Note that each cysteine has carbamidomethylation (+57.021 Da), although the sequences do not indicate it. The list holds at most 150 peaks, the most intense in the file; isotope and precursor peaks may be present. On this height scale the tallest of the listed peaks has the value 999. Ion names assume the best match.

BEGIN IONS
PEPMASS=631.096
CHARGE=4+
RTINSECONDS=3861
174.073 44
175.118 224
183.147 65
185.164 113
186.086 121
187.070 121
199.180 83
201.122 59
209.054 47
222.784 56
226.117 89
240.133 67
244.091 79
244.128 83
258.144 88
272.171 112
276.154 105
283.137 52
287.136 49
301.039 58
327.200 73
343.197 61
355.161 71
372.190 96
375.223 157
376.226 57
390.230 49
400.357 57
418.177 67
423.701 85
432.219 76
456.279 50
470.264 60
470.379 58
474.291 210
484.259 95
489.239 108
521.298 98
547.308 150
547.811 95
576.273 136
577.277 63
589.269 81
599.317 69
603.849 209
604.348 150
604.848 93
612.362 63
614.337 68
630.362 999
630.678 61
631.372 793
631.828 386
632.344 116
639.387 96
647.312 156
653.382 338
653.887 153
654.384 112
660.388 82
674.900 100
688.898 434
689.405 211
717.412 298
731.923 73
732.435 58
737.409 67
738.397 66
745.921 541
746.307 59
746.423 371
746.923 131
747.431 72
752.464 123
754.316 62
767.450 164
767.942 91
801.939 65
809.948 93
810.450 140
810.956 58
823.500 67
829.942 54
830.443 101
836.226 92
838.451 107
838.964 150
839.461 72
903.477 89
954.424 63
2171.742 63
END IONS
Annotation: y2 +EK 276.154, y3 +V 375.223, y4 +V 474.291, y6 +SV 660.388, y7 +G 717.412, y9 +GE 903.477, b4 470.264, b5 +E 599.317, b9^2 547.308, b10^2 +I 603.849, b11^2 +V 653.382, b12^2 +A 688.898, b13^2 +N 745.921, b14^3 +A 521.298, b15^2 +G 809.948, b16^2 +G 838.451, y2-18 258.144, y4-18 456.279, b13-17^2 737.409, b16-17^2 829.942, internal-AN 186.086, internal-GE 187.070, internal-GSV-18 226.117, internal-GGE 244.091, internal-GSV 244.128, internal-GSVV 343.197, y3 isotope 376.226, b9^2 isotope 547.811, b10^2 isotope 604.348, b10^2 2nd isotope 604.848, b11^2 isotope 653.887, b11^2 2nd isotope 654.384, b12^2 isotope 689.405, b13^2 isotope 746.423, b13^2 2nd isotope 746.923, b15^2 isotope 810.450, b15^2 2nd isotope 810.956, b16-17^2 isotope 830.443
Rank 1: RALEEPIRQIVANAGGEGSVVVEK
Confidence in the match: 99%
Competing matches: -
Bonds covered: 15 of 23
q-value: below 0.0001
Observed mass: 2520.355 Da

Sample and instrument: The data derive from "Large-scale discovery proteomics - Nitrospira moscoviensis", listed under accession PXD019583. Taxonomy: Nitrospira moscoviensis. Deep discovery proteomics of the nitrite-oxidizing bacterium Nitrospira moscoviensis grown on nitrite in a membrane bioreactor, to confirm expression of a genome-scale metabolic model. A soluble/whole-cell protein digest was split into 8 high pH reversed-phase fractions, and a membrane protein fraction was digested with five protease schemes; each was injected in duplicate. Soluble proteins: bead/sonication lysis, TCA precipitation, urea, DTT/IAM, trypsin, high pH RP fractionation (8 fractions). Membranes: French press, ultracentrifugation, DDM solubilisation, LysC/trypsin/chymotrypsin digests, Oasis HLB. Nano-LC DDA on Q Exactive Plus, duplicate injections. Sample details: run type: fraction series; strain: M-1; genome: NZ_CP011801.1; material: cells; medium: NOB mineral salts medium with nitrite; setting: membrane bioreactor, steady state; extract: soluble protein fraction, high pH reversed-phase fractionated; fraction: high pH fraction 6. enzyme=trypsin.